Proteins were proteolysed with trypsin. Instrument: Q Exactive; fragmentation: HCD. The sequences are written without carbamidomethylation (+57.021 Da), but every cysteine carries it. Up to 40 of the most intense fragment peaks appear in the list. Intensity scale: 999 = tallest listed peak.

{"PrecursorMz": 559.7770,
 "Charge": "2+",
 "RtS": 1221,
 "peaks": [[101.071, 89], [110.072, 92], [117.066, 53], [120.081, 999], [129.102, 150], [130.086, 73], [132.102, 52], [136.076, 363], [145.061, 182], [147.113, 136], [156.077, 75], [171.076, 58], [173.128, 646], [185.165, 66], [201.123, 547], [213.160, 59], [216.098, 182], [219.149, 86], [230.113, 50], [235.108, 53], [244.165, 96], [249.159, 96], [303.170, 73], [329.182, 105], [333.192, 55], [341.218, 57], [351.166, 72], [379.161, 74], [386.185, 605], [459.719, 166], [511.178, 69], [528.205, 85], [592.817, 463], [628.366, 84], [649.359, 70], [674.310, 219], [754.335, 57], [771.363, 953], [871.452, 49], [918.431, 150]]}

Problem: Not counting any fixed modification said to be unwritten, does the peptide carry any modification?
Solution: No reportable modification.

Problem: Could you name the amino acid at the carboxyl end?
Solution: Lysine, symbol K.

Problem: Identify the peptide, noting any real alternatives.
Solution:
- SLFPDSNNPK	very strong

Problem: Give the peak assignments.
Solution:
- 120.081: immonium F
- 129.102: y1-H2O
- 130.086: y1-NH3
- 147.113: y1
- 173.128: a2
- 201.123: b2
- 244.165: y2
- 386.185: y7++
- 459.719: y8++
- 528.205: int. PDSNN
- 674.310: y6
- 754.335: y7-NH3
- 771.363: y7
- 918.431: y8

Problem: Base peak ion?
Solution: m/z 120.081 represents immonium F, namely the immonium ion of phenylalanine.

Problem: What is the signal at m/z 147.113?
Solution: The ion observed at m/z 147.113 is y1. It represents the last residue (K), charge 1+.